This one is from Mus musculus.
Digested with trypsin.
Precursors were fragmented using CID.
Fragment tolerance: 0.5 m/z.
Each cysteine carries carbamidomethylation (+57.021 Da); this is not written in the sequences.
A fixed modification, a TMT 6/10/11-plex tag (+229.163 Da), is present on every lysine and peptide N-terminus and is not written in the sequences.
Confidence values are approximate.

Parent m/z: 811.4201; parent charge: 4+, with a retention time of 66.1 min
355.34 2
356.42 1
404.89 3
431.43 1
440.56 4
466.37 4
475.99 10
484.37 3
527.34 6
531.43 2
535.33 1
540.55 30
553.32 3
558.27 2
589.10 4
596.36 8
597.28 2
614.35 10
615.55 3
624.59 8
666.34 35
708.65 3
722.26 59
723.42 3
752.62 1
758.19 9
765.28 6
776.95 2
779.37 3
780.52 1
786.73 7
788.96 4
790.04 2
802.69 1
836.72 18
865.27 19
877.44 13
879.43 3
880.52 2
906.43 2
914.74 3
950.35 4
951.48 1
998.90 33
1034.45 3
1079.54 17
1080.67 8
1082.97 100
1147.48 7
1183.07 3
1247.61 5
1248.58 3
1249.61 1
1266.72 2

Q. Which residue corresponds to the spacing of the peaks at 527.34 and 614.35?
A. Gap 87.01: serine (S), residue mass 87.03.

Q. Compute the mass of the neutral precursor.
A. A neutral mass of 3241.651 Da follows from (m/z − 1.00728) × 4.

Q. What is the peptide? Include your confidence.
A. APESPPAAEPAPAVGPAGDPCPPRQPQPVR
Estimated probability: 99%

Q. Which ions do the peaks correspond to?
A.
836.72  y15++
865.27  y16++
914.74  y17++
998.90  y19++
1082.97  y21++
722.26  y21+++
1183.07  y23++
877.44  y26+++
527.34  b3
614.35  b4
879.43  b7
475.99  b8++
1079.54  b9
540.55  b9++
1247.61  b11
758.19  b14++
666.34  y19+++ or y11++
615.55  b4 13C
1080.67  b9 13C
1248.58  b11 13C

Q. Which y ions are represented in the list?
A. y15, y16, y17, y19, y21, y23 and y26.

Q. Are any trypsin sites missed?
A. 1 skipped, after R24.

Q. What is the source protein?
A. Polymerase (RNA) II (DNA directed) polypeptide M (Polr2m, A0A3B2WBC6), residues 7 to 36.

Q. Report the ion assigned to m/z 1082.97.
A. m/z 1082.97 is labelled y21++, which refers to the last 21 residues (PAPAVGPAGDPCPPRQPQPVR), charge 2+.